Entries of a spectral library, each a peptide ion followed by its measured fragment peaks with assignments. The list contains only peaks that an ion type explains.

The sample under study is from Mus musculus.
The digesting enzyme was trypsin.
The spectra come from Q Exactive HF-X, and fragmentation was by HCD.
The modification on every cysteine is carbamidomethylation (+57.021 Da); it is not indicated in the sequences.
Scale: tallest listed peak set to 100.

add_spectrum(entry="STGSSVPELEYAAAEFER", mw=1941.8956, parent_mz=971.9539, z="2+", data={120.081: (11, "imm F"), 136.076: (10, "imm Y"), 175.119: (11, "y1"), 189.087: (7, "b2"), 228.098: (7, "b3-H2O"), 315.130: (6, "b4-H2O"), 333.141: (7, "b4"), 340.188: (8, "int PEL"), 402.161: (9, "b5-H2O"), 420.176: (5, "b5"), 451.230: (5, "y3"), 469.230: (6, "int PELE"), 501.229: (12, "b6-H2O"), 651.311: (6, "y5"), 712.840: (7, "y12++"), 722.344: (8, "y6"), 793.387: (8, "y7"), 956.445: (13, "y8"), 1085.489: (12, "y9"), 1198.573: (9, "y10"), 1424.670: (100, "y12")})
Estimated confidence: almost certain

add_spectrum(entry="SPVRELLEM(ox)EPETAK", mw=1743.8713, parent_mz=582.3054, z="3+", data={129.104: (44, "y1-H2O"), 130.088: (12, "y1-NH3"), 147.115: (24, "y1"), 157.099: (17, "a2"), 185.095: (13, "b2"), 218.154: (10, "y2"), 273.154: (9, "y5++"), 310.145: (9, "int PET-H2O"), 319.203: (27, "y3"), 328.155: (13, "int PET"), 462.765: (13, "b8++"), 527.289: (10, "y5-H2O"), 545.300: (100, "y5"), 560.976: (13, "precursor-CH4SO+++"), 569.311: (26, "b5"), 654.402: (21, "a6"), 674.346: (21, "y6"), 682.397: (62, "b6"), 757.382: (16, "y7-CH4SO"), 767.487: (13, "a7"), 795.482: (42, "b7"), 821.380: (19, "y7"), 924.526: (35, "b8"), 950.427: (15, "y8")})
Estimated confidence: highly likely